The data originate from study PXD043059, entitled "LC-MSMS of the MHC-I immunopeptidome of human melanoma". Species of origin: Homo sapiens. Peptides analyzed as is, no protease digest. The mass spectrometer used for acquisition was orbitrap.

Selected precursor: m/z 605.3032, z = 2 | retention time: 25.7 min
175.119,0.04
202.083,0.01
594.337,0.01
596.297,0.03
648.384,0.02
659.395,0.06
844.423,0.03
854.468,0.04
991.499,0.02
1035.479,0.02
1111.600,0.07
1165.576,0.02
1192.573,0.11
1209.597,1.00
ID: NSFSDRTVQR (prob. 0.90)
Chemical formula: C49H80N18O18; Theoretical neutral mass: 1208.5898 Da; Mass error: +1.7 ppm; Cleavages seen: 3 of 9; Taxon: Homo sapiens; Neutral mass: 1208.592 Da
Peak labels:
175.119  y1+
202.083  b2+
596.297  precursor-H2O++
659.395  y5+
844.423  y7-NH3+
991.499  y8-NH3+
1035.479  b9+
1209.597  precursor+